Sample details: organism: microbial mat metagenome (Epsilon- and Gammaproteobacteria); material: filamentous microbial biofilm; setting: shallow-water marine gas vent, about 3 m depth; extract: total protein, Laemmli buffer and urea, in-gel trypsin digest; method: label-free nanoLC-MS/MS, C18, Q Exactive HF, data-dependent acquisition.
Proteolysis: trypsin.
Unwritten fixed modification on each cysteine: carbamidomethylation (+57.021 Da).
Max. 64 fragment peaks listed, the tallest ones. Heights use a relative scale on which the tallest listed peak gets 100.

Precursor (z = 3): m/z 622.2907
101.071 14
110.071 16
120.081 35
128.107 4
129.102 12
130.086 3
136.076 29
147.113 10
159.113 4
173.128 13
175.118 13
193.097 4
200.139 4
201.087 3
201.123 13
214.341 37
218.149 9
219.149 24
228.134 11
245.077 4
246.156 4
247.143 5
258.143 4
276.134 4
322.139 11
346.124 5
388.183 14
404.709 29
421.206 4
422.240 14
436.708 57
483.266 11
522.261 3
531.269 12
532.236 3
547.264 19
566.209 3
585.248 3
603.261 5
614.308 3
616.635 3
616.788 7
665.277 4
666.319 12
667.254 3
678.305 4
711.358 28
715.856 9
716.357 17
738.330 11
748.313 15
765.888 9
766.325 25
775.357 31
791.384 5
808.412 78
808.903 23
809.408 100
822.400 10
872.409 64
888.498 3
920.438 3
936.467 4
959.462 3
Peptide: VTDETGYVQPPMPQM[Oxidation]R
Estimated confidence: 55%
Next best: VTDETGYVQPPM[Oxidation]PQMR - 40%
Assigned peaks (best match): imm(Q) (101.071), imm(Y) (136.076), a2 (173.128), y1 (175.118), b2 (201.123), internal TGY (322.139), internal TDE (346.124), y6^2 (388.183), y7-64^2 (404.709), internal TGYV (421.206), internal VQPP (422.240), y7^2 (436.708), y4-64 (483.266), y4 (547.264), b6-18 (585.248), b6 (603.261), y5-64 (614.308), y5 (678.305), y6-64 (711.358), a7 (738.330), b7-18 (748.313), b7 (766.325), y6 (775.357), y7-64 (808.412), y7 (872.409), y8-64 (936.467)